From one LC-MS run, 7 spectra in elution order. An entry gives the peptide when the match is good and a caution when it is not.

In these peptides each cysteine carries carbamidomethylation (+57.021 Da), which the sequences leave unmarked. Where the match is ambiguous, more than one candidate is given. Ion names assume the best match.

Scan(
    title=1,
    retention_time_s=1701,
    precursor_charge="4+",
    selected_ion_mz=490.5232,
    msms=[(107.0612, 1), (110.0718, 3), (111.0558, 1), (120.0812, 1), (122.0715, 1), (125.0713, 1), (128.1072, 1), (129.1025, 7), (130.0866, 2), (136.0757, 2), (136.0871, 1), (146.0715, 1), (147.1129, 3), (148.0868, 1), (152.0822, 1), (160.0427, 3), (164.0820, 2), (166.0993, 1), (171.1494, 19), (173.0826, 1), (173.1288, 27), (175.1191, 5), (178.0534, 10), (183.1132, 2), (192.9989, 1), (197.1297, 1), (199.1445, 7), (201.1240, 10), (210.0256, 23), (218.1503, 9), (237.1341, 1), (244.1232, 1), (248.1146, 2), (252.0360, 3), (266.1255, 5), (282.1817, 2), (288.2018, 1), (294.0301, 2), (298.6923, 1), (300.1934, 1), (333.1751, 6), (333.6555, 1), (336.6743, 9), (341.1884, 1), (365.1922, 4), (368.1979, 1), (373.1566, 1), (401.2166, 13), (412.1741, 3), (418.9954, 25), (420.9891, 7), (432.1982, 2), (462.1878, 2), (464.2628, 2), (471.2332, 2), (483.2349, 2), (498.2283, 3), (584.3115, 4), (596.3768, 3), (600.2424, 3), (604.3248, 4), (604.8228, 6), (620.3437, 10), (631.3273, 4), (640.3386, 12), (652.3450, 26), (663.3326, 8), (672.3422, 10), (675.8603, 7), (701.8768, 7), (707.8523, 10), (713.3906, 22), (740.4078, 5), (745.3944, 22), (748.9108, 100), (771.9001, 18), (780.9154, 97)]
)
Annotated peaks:
ion	m/z
y1 +K	147.1129
y2 +A	218.1503
y3 +D	333.1751
y11++	652.3450
y12++ +V	701.8768
y13++ +S	745.3944
y14++ +A	780.9154
b2 +VV	199.1445
b3 +T	300.1934
y1-H2O	129.1025
y1-NH3	130.0866
y2-NH3	201.1240
y11-CH4SO++	620.3437
y13-CH4SO++	713.3906
y14-CH4SO++	748.9108
y14-H2O++	771.9001
b3-H2O	282.1817
a2	171.1494
imm. H	110.0718
Sequence: VVTVASVTHRTTVM[Oxidation]KDAK
Assignment confidence: 99%
Modified residues: oxidation on M14; Mass error: +0.9 ppm

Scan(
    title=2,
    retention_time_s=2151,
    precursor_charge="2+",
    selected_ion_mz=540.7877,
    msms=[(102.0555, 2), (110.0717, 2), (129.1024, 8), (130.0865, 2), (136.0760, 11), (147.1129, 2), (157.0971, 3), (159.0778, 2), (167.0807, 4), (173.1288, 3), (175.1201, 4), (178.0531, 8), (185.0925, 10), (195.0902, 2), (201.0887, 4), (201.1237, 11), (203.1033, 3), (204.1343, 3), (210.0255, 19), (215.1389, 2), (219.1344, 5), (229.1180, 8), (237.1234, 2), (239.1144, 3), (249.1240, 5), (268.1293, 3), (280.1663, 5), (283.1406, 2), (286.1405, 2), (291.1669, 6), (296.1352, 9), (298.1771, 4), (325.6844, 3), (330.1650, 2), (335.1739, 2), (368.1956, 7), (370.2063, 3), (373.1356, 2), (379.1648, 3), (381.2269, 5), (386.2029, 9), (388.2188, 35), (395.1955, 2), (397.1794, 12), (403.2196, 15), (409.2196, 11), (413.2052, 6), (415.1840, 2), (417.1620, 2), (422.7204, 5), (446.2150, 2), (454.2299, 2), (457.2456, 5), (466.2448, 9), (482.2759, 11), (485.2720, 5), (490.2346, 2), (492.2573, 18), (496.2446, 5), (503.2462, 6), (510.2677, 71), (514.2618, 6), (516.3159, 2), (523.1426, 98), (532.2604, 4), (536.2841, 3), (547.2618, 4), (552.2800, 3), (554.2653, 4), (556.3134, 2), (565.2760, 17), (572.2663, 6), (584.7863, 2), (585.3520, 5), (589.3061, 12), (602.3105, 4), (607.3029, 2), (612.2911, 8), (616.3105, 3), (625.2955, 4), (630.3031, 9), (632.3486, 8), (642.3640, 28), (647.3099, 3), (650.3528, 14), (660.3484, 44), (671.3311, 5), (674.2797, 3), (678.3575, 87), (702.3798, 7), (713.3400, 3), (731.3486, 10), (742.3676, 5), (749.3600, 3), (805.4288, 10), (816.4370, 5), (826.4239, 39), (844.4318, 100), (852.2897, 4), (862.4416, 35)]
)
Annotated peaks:
ion	m/z
y2 +LS	219.1344
y4 +PS	403.2196
b2 +LT	215.1389
b4 +GH	409.2196
b5 +T	510.2677
b7 +PA	678.3575
b9 +PS	862.4416
y2-H2O	201.1237
b5-H2O	492.2573
b6-H2O	589.3061
b7-H2O	660.3484
b9-H2O	844.4318
b9-H2O++	422.7204
a4	381.2269
a5	482.2759
internal PS-CO	157.0971
internal TG	159.0778
internal PS-H2O	167.0807
internal PS	185.0925
internal HT	239.1144
internal PSL-H2O	280.1663
internal TGH	296.1352
internal PSL	298.1771
imm. H	110.0717
Sequence: LTGHTPAPSLS
Assignment confidence: 98%
Modified residues: none; Mass error: -0.3 ppm

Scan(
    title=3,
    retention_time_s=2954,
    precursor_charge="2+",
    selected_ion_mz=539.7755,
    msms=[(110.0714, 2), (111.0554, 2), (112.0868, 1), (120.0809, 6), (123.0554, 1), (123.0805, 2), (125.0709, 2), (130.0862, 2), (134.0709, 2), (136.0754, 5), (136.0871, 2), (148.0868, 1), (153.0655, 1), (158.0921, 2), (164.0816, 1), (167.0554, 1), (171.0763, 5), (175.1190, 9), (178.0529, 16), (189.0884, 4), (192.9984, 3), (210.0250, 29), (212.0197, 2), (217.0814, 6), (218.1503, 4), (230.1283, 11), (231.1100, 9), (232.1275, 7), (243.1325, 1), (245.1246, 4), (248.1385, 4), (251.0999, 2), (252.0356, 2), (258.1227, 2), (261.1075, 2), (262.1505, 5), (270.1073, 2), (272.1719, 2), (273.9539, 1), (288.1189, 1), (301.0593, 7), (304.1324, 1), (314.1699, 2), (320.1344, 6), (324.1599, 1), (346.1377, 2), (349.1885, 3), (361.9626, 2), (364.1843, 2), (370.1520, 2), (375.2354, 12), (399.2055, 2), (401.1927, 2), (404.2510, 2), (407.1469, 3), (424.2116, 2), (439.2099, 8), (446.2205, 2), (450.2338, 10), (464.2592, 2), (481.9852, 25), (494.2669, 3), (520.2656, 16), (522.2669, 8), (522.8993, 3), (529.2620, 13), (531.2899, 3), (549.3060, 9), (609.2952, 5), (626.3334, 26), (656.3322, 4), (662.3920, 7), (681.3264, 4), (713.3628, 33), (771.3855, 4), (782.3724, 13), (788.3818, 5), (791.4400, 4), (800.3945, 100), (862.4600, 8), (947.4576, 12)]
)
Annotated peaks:
ion	m/z
y2 +AK	218.1503
y3 +M	349.1885
y4 +T	450.2338
y5 +V	549.3060
y6 +L	662.3920
y7 +E	791.4400
y8 +A	862.4600
b2 +TD	217.0814
b3 +A	288.1189
y1-NH3	130.0862
y5-H2O	531.2899
b3-H2O	270.1073
a2	189.0884
Sequence: TDAELVTMAK
Assignment confidence: 90%
Modified residues: none; Mass error: -1.1 ppm

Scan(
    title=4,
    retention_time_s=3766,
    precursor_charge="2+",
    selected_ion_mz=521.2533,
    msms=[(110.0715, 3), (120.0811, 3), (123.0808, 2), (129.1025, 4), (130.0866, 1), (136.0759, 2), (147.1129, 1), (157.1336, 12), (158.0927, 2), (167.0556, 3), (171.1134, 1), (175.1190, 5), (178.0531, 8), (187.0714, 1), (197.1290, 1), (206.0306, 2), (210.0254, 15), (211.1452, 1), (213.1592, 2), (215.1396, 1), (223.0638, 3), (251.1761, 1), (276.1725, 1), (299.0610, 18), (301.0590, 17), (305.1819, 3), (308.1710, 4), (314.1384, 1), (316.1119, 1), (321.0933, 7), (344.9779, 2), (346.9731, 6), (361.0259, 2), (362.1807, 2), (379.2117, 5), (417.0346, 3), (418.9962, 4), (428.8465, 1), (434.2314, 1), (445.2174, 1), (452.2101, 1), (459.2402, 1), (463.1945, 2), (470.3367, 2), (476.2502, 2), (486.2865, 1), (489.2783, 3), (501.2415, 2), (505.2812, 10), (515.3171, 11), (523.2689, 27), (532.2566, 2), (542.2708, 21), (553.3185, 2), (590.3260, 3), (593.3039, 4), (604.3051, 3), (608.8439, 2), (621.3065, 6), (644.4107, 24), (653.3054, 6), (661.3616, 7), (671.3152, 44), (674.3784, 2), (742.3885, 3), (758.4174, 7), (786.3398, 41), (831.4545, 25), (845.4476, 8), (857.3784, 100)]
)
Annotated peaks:
ion	m/z
y1 +R	175.1190
y3 +GF	379.2117
y4 +Y	542.2708
y5 +E	671.3152
y6 +D	786.3398
y7 +A	857.3784
y1-NH3	158.0927
y3-NH3	362.1807
y5-H2O	653.3054
a2	157.1336
internal AD	187.0714
internal ADE	316.1119
imm. F	120.0811
imm. Y	136.0759
Sequence: ALADEYGFR
Assignment confidence: 99%
Modified residues: none; Mass error: -0.6 ppm

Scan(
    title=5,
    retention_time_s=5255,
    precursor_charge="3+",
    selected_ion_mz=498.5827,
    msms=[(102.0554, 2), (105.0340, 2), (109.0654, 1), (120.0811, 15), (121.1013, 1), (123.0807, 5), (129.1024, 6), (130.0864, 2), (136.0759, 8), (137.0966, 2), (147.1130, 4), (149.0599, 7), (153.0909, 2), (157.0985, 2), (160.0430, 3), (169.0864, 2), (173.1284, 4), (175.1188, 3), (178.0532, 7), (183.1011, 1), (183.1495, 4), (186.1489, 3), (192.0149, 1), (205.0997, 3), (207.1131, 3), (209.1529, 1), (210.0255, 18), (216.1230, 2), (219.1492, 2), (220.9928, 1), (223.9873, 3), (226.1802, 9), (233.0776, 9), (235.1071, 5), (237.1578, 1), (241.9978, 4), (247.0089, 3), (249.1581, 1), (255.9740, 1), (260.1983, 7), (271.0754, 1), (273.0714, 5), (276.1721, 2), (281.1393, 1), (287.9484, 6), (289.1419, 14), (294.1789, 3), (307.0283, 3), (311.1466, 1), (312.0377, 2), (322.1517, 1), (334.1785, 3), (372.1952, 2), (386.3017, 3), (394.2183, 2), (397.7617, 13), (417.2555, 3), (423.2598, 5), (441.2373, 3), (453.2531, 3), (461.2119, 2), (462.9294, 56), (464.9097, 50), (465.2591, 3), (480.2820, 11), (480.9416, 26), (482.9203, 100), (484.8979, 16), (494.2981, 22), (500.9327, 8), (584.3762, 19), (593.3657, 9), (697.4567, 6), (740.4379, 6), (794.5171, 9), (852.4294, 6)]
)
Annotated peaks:
ion	m/z
y1 +K	147.1130
y2 +L	260.1983
y3 +Y	423.2598
y4 +A	494.2981
y5 +V	593.3657
y6 +F	740.4379
b2 +FK	276.1721
y1-H2O	129.1024
y1-NH3	130.0864
imm. E	102.0554
imm. F	120.0811
imm. Y	136.0759
Sequence: FKSM[Oxidation]DEFVAYLK
Assignment confidence: 90%
Modified residues: oxidation on M4; Mass error: -0.6 ppm

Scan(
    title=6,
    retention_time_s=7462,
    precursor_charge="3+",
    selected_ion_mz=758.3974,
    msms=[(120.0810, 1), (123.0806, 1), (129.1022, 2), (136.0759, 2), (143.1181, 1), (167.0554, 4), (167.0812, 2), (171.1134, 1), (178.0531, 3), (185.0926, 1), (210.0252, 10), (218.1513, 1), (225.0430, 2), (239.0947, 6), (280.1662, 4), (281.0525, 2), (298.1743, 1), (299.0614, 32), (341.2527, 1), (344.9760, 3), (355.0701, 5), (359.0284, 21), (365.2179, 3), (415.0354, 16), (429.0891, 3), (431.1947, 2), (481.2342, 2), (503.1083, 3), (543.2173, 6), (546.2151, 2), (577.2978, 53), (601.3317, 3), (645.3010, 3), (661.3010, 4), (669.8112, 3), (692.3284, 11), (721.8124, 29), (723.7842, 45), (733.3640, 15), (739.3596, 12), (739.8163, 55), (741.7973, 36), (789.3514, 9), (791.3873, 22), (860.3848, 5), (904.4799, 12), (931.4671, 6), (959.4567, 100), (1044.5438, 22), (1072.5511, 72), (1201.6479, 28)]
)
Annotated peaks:
ion	m/z
y2 +AK	218.1513
y3 +F	365.2179
y5 +PD	577.2978
y6 +D	692.3284
y7 +V	791.3873
y8 +L	904.4799
y11 +PSL	1201.6479
y11++	601.3317
b2 +VA	171.1134
b6	733.3640
b8 +PE	959.4567
b9 +L	1072.5511
y1-H2O	129.1022
a2	143.1181
a8	931.4671
a9	1044.5438
internal PS-H2O	167.0812
internal PS	185.0926
internal LPS-H2O	280.1662
internal LPS	298.1743
internal PDFA	431.1947
imm. F	120.0810
imm. Y	136.0759
Sequence: VAYERNPELPSLLVDPDFAK
Assignment confidence: 99%
Modified residues: none; Mass error: -1.6 ppm

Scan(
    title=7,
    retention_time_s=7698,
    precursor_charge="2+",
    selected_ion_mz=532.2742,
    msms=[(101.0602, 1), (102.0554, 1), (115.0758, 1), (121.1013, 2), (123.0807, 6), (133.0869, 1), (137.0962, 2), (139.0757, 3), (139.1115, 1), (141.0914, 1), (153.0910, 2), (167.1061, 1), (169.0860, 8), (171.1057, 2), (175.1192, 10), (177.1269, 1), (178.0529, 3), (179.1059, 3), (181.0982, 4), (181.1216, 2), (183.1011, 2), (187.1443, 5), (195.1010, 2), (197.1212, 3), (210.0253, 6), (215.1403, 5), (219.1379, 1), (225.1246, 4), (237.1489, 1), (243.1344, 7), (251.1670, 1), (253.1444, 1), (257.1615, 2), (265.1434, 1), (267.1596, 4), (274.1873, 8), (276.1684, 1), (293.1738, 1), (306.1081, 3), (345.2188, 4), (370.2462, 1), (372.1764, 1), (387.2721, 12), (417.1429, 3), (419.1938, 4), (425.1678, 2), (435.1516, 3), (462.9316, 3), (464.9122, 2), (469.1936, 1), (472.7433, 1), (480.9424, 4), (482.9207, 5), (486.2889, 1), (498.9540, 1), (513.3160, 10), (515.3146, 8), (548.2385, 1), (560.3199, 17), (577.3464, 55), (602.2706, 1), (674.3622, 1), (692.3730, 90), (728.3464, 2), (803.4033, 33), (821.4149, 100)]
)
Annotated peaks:
ion	m/z
y1 +R	175.1192
y5	692.3730
y6 +E	821.4149
b2 +LE	243.1344
b3 +E	372.1764
y5-H2O	674.3622
y6-H2O	803.4033
b2-H2O	225.1246
a2	215.1403
imm. E	102.0554
Sequence: LEELM[Oxidation]KER
Assignment confidence: 60%

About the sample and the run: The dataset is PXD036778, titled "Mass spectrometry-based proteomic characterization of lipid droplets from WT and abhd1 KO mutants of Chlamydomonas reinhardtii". Sample source (organism): Chlamydomonas reinhardtii. Sample details: material: isolated lipid droplets; treatment: nitrogen starvation; genotype: abhd1-1 knockout. The peptides come from proteins digested with trypsin. Instrument: Q Exactive HF.